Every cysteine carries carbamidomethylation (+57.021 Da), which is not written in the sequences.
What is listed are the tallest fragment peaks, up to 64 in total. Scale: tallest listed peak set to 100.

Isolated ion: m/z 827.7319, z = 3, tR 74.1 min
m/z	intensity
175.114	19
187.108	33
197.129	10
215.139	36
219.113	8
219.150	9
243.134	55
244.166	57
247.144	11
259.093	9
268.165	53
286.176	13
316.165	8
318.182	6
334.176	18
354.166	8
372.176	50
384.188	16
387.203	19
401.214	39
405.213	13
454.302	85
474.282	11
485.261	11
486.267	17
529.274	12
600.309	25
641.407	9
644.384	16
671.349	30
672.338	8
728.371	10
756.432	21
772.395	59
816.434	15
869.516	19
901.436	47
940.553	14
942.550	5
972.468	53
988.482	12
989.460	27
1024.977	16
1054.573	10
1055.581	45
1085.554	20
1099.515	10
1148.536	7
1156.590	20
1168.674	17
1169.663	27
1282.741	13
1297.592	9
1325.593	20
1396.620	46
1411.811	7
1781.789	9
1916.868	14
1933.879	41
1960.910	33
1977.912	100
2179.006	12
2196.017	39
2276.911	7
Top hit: VSVFAPVELESEALAETAAQPER + a calcium ion in place of two protons (+37.947 Da) (site open), probability 0.90
Marked peaks:
187.108 → b2
197.129 → int(PV)
215.139 → int(LE-CO)
219.113 → int(FA)
219.150 → int(VF-CO)
243.134 → int(LE)
247.144 → int(VF)
268.165 → b3-H2O
286.176 → b3
316.165 → int(FAP)
318.182 → int(VFA)
334.176 → int(SVF)
384.188 → y3-NH3
401.214 → y3
405.213 → int(SVFA)
486.267 → b5-H2O
529.274 → y4
600.309 → y5
671.349 → y6
772.395 → y7
901.436 → y8
972.468 → y9
989.460 → y18²⁺
1024.977 → y19²⁺
1085.554 → y10
1156.590 → y11
1297.592 → a12
1325.593 → b12
1396.620 → b13
1781.789 → y16
1977.912 → y18
2179.006 → y20-NH3
2196.017 → y20

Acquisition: Sample organism: Schistosoma mansoni. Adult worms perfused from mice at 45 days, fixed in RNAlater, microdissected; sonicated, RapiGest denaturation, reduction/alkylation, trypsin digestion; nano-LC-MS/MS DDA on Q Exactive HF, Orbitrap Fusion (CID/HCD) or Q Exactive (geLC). The peptides result from digestion with trypsin.